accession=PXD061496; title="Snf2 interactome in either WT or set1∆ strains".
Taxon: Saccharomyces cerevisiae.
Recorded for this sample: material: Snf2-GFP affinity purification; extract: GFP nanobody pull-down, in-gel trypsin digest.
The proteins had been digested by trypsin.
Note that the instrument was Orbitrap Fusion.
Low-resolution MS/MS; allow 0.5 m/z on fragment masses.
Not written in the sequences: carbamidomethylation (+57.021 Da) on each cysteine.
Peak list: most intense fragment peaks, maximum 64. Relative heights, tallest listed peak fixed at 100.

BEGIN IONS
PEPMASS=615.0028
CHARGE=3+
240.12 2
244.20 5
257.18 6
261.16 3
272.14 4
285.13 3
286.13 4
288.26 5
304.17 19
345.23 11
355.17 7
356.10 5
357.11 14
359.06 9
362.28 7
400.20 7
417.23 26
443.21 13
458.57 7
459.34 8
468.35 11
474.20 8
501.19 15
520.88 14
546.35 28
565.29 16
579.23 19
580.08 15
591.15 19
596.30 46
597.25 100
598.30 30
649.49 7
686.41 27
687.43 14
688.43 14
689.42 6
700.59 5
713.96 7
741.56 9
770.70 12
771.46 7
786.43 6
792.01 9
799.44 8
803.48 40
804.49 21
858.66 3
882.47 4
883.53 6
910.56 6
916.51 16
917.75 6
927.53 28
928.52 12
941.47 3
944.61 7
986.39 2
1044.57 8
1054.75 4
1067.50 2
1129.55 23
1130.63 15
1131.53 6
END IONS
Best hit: IFTPNLLQIS(fo)AAELER (fairly high)
Modifications: formylation on S10 | Formula: C83H135N21O26 | Theoretical neutral mass: 1841.9887 Da | Share of listed intensity explained: 46% | Bond coverage: 11 of 15 | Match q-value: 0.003 | Protein match: SWI/SNF chromatin-remodeling complex subunit SNF5 (SNF5, P18480) | Position in protein: 647-662 | Order taken from the database: I1-F2, N5-L6, E15-R16
Peak labels: [(803.48, "y7"), (927.53, "b8"), (546.35, "y4"), (686.41, "b6"), (417.23, "y3"), (804.49, "y7 isotope"), (579.23, "y10 2+"), (304.17, "y2"), (916.51, "y8"), (520.88, "b9 2+"), (688.43, "y6"), (687.43, "b6 isotope"), (928.52, "b8 isotope"), (770.70, "b14 2+"), (792.01, "y14 2+"), (741.56, "y13 2+"), (799.44, "b7"), (459.34, "b4"), (1044.57, "y9"), (362.28, "b3"), (713.96, "b13 2+"), (649.49, "b12 2+"), (689.42, "y6 isotope"), (910.56, "b8-NH3"), (786.43, "y7-NH3"), (286.13, "y2-H2O"), (261.16, "b2")]